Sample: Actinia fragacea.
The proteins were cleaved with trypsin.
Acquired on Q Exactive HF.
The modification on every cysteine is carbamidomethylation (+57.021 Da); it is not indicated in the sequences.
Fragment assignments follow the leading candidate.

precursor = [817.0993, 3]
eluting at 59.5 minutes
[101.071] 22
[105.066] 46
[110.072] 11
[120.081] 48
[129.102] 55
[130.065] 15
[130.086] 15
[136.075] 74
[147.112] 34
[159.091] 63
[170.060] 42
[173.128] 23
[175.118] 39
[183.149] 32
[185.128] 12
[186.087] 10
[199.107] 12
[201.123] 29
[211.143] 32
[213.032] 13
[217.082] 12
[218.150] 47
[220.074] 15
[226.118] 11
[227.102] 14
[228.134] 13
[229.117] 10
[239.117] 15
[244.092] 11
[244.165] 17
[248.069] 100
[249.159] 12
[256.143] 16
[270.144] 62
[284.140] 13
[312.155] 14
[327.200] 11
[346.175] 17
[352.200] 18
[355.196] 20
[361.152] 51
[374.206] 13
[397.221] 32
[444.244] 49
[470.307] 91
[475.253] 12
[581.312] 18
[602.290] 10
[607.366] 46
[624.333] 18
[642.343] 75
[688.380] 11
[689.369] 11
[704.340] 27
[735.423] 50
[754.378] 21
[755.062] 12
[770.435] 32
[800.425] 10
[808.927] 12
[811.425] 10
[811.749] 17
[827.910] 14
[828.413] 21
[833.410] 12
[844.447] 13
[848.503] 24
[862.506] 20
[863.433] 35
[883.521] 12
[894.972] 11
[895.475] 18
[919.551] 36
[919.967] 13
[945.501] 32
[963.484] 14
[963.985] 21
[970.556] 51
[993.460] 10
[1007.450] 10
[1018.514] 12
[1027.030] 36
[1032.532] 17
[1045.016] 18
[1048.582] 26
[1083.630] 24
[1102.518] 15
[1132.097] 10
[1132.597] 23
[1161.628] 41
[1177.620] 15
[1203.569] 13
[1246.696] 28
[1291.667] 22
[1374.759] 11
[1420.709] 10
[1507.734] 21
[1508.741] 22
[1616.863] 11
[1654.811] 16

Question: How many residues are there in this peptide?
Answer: 21 residues in total.

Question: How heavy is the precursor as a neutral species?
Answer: The calculation (m/z − 1.00728) × 3 returns 2448.276 Da.

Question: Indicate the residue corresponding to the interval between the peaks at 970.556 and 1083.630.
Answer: Subtraction gives 113.074, which matches the residue mass of leucine or isoleucine (L/I) (113.084).

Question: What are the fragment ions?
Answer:
y1 +K 147.11
y2 +A 218.15
y4 +PE 444.24
y6 +PT 642.34
y7 +K 770.44
y8 +L 883.52
y9 +S 970.56
y10 +L 1083.63
y11 +Y 1246.70
y12 +Q 1374.76
y14 +NQ 1616.86
y14^2 808.93
y15^2 +A 844.45
y16^2 +T 894.97
y17^2 +T 945.50
y18^2 +Y 1027.03
y20^2 +PL 1132.10
y20^3 755.06
b2 +WP 284.14
b3 +L 397.22
b7 833.41
b10 +NQQ 1203.57
y1-H2O 129.10
y1-NH3 130.09
y2-NH3 201.12
y6-H2O 624.33
y14-NH3^2 800.43
y18-NH3^2 1018.51
b15-H2O^2 895.48
a2 256.14
precursor-NH3^3 811.43
int(KPT) 327.20
int(PLY) 374.21
int(PLYT) 475.25
Q immonium 101.07
Y immonium 136.08
W immonium 159.09
y20^2 iso1 1132.60

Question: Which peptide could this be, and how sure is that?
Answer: {"WPLYTTANQQYLSLKPTPEAK": 0.99}